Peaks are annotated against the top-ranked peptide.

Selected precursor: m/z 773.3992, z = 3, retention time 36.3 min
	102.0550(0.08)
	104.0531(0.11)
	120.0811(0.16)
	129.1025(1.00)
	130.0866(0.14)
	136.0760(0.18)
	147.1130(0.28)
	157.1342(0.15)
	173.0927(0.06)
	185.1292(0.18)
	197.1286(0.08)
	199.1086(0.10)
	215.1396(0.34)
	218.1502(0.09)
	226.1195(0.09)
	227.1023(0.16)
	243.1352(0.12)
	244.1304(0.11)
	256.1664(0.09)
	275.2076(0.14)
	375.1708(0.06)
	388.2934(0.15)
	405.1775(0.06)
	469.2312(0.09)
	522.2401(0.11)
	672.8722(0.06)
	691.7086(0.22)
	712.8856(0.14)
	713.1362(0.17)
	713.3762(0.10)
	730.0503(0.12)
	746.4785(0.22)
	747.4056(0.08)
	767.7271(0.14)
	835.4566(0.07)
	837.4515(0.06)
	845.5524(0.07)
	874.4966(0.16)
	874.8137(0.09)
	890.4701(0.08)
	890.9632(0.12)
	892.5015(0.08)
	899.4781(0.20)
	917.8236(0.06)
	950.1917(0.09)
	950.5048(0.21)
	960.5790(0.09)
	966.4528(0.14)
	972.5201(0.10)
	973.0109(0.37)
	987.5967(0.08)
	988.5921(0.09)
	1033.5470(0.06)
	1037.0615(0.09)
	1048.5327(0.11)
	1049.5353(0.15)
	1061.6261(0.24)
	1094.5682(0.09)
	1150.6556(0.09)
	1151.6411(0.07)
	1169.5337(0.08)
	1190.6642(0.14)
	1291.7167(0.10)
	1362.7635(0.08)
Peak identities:
ion	m/z
y1-H2O	129.1025
y1	147.1130
immonium Y	136.0760
immonium F	120.0811
y7	874.4966
y3	388.2934
precursor-NH3+++	767.7271
y1-NH3	130.0866
y2	275.2076
b4	522.2401
immonium M	104.0531
y15++	972.5201
y8 13C	988.5921
y9	1150.6556
y14-NH3++	890.4701
immonium E	102.0550
y8	987.5967
b3	375.1708
int(FQE)	405.1775
First choice: MDKFQEFLEYLKENDIKK, 90%
Mods: none | Molecular formula: C106H164N24O32S | Calculated mass: 2317.1664 Da | Intensity explained: 36% | Cleavages seen: 8 of 17 | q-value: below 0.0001 | Species: Methanococcus maripaludis | Measured neutral mass: 2317.176 Da | Order not shown by the fragments: M1-K3, Q5-E9, K12-D15

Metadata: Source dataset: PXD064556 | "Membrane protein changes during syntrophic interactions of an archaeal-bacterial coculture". Species listed for the study: Nitratidesulfovibrio vulgaris str. Hildenborough and Methanococcus maripaludis S2. The proteins had been digested by trypsin. Run on Orbitrap Exploris 480, fragmented with HCD.